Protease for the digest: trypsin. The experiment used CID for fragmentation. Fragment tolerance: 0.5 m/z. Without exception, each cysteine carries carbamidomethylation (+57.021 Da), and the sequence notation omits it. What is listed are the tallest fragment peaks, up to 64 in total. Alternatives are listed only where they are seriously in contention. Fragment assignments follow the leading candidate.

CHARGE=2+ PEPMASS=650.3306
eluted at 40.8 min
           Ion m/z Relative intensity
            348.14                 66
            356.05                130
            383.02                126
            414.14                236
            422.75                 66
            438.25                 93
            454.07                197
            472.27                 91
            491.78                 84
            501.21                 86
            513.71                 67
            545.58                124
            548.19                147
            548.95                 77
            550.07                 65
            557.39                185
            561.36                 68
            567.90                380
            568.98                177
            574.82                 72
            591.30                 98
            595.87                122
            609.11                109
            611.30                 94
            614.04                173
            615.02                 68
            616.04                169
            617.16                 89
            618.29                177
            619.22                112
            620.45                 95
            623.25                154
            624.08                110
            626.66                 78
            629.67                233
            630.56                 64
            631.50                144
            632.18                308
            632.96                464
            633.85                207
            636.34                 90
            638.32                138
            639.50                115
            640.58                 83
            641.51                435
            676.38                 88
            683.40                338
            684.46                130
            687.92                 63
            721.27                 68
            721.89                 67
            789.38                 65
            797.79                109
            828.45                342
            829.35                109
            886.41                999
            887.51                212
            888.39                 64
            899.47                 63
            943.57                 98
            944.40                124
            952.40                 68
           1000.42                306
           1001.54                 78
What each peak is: 348.14 -> y4+, 548.19 -> y6+, 676.38 -> y7+, 789.38 -> y8+, 886.41 -> y9+, 1000.42 -> y10+, 557.39 -> y11++, 414.14 -> b4+, 952.40 -> b9+, 641.51 -> precursor-H2O++, 887.51 -> y9+ M+1, 1001.54 -> y10+ M+1
Possible identities:
1. GELNPLQEASGGK - 99%
Mods: none; Chemical formula: C54H90N16O21; Monoisotopic mass: 1298.6466 Da; Precursor error: +0.0 ppm; Share of listed intensity explained: 29%; Bond coverage: 7 of 12; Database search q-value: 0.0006; Neutral mass: 1298.647 Da; Residues whose order the peaks leave open: G1-E2, E8-A9, S10-K13